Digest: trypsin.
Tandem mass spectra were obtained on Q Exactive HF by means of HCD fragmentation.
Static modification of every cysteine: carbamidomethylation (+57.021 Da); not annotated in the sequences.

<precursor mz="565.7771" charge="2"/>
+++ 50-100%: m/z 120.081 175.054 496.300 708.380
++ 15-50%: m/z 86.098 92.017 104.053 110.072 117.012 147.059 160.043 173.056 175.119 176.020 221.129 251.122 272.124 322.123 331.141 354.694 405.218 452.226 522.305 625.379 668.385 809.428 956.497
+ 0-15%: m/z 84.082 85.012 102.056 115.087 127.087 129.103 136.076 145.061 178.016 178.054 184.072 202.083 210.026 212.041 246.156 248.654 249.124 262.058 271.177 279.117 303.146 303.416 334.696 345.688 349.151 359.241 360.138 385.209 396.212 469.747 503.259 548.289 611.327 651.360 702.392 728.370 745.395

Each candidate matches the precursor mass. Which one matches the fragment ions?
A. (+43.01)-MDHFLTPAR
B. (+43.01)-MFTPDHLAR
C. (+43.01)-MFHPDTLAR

B
Series b and y, matched ions: 4 for A, 13 for B and 8 for C.

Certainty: 90%
Identified fragments: 86.098 (immonium L/I) | 104.053 (immonium M) | 110.072 (immonium H) | 120.081 (immonium F) | 147.059 (a1) | 175.054 (b1) | 175.119 (y1) | 221.129 (FT-CO internal) | 246.156 (y2) | 248.654 (y4²⁺) | 249.124 (FT internal) | 322.123 (b2) | 345.688 (y6-H2O²⁺) | 354.694 (y6²⁺) | 359.241 (y3) | 396.212 (y7-H2O²⁺) | 405.218 (y7²⁺) | 469.747 (y8-H2O²⁺) | 496.300 (y4) | 611.327 (y5) | 708.380 (y6) | 809.428 (y7) | 956.497 (y8)